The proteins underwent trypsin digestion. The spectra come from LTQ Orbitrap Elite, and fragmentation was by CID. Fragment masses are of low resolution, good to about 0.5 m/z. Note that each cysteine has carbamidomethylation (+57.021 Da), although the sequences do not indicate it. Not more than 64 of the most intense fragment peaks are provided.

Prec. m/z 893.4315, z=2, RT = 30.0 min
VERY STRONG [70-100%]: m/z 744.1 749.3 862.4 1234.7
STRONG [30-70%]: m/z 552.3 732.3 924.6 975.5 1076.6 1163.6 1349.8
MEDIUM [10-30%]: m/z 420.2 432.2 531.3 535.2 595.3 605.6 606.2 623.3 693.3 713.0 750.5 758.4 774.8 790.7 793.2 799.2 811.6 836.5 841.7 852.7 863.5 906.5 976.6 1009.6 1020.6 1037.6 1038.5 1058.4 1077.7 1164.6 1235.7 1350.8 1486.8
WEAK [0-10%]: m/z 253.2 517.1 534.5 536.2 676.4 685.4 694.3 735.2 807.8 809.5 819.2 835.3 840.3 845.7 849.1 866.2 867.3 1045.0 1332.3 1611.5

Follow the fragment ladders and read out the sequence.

The precursor sits at m/z 893.4315 with charge 2+, so the neutral mass is 1784.848 Da.

y ladder, read from the C-terminal end, beginning with water plus a proton (19.018):
y 432.2: +413.2 = a gap that this step does not resolve
y 531.3: +99.1 = V
y 749.3: +218.0 = tentatively A + F, or A + M(+15.99), or M + S, order unknown
y 862.4: +113.1 = L/I
y 975.5: +113.1 = L/I
y 1076.6: +101.1 = T
y 1163.6: +87.0 = S
y 1234.7: +71.1 = A
y 1349.8: +115.1 = D
y 1486.8: +137.0 = H
From the last y ion up to MH+: 299.1 = tentatively L/I + W, order unknown

The b ladder begins at 1.007 (a proton) and is read from the N-terminus:
b 552.3: +551.3 = a gap that this step does not resolve
b 623.3: +71.0 = A
b 924.6: +301.3 = tentatively D + W, order unknown
b 1037.6: +113.0 = L/I

So far the sequence reads [299.1]HDASTLL[218.0]V[413.2], with masses in place of the unread parts. Leu and Ile weigh the same, so both are written L.

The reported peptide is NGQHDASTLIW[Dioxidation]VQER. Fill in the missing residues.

299.1 Da is NGQ, whose residues add up to 299.123.
218.0 Da is W[Dioxidation], whose residues add up to 218.069.
413.2 Da is QER, whose residues add up to 413.202.
Total: 1784.844 Da calculated, 1784.848 Da from the precursor.

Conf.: 90%
Fragment assignments: 749.3 -> y5, 1234.7 -> y10, 744.1 -> y12 2+, 862.4 -> y6, 1163.6 -> y9, 1076.6 -> y8, 1349.8 -> y11, 924.6 -> b9, 975.5 -> y7, 552.3 -> b5, 1486.8 -> y12, 1350.8 -> y11 M+1, 863.5 -> y6 M+1, 1164.6 -> y9 M+1, 1077.7 -> y8 M+1, 1020.6 -> b10-NH3, 623.3 -> b6, 420.2 -> b4-NH3, 1235.7 -> y10 M+1, 432.2 -> y3, 750.5 -> y5 M+1, 606.2 -> b6-NH3, 836.5 -> y14 2+, 531.3 -> y4, 1037.6 -> b10, 595.3 -> a6, 535.2 -> b5-NH3, 976.6 -> y7 M+1, 693.3 -> b7-NH3, 906.5 -> b9-H2O